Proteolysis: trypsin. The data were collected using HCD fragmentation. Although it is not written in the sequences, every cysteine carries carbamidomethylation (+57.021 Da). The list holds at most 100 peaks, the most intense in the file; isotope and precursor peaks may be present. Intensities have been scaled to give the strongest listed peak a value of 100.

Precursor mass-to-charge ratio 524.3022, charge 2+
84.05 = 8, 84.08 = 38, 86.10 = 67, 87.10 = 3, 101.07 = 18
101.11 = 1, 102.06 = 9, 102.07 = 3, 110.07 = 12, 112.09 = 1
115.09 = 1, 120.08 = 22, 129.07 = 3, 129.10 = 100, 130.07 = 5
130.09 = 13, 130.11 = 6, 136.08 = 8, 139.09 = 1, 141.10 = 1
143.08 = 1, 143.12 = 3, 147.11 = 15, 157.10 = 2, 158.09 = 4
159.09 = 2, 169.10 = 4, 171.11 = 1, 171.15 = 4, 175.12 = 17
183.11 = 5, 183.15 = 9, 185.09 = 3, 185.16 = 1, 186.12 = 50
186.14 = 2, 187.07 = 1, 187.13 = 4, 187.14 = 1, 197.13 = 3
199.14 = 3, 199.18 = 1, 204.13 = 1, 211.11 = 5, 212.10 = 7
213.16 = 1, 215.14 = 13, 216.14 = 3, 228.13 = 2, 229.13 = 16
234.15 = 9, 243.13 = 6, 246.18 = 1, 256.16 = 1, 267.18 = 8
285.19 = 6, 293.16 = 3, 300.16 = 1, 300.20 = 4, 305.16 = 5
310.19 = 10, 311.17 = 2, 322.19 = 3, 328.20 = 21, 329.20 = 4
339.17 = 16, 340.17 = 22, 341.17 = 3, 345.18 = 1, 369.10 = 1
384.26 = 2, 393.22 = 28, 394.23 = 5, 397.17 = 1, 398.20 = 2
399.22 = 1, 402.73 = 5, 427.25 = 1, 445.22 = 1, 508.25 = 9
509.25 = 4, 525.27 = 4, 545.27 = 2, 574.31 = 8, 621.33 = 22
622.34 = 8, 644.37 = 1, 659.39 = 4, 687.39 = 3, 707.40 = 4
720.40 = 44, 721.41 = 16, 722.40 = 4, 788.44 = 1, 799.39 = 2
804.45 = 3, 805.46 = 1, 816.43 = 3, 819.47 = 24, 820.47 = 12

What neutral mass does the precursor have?
1046.590 Da. Working: subtract the proton mass 1.00728 from the m/z, then multiply by 2.

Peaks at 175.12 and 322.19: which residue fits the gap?
The interval measures 147.07 and matches phenylalanine (F), residue mass 147.07.

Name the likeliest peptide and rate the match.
{"(+43.01)-GKVVIDAFR": 0.99}

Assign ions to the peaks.
y1 175.12
y2 322.19
y3 393.22
y4 508.25
y5 621.33
y5^2 311.17
y6 720.40
y7 819.47
b2 229.13
b3 328.20
y1-17 158.09
y2-17 305.16
b2-17 212.10
b3-18 310.19
a3 300.20
int(IDA) 300.16
int(VIDA) 399.22
int(VVID) 427.25
imm(K-17) 84.08
imm(L/I) 86.10
imm(K) 101.11
imm(R-17) 112.09
imm(F) 120.08
imm(L/I)+i 87.10
b3+i 329.20
y3+i 394.23
y4+i 509.25
y5+i 622.34
y6+i 721.41
y6+2i 722.40
y7+i 820.47

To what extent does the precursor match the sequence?
The calculated value is m/z 524.3009, and the resulting error is +2.4 ppm.